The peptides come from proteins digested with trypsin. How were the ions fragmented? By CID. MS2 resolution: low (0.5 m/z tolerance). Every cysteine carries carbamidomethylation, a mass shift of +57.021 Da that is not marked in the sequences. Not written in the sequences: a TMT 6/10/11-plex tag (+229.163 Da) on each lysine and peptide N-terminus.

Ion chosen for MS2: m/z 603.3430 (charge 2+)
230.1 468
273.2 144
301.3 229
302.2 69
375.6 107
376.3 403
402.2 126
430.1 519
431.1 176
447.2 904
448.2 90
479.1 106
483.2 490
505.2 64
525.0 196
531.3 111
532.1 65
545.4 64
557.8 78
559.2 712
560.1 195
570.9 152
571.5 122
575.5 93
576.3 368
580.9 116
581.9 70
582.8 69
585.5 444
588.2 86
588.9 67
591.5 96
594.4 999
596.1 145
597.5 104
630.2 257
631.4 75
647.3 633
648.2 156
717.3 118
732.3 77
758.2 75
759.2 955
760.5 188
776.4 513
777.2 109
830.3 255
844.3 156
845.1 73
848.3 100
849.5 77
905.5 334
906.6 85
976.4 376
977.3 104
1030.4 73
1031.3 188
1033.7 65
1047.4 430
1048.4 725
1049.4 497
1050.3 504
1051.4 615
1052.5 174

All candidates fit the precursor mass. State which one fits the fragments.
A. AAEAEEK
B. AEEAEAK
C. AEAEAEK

The answer is B. Matched b and y ions: 5 for A, 12 for B and 9 for C.

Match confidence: almost certain
Identified fragments: 594.4 = parent-H2O++, 759.2 = b5, 447.2 = y2, 559.2 = b3, 647.3 = y4, 430.1 = b2, 776.4 = y5, 376.3 = y1, 576.3 = y3, 905.5 = y6, 630.2 = b4, 830.3 = b6, 560.1 = b3 13C, 431.1 = b2 13C, 648.2 = y4 13C, 273.2 = a1, 402.2 = a2, 531.3 = a3, 777.2 = y5 13C, 448.2 = y2 13C, 906.6 = y6 13C, 631.4 = b4 13C, 758.2 = y5-H2O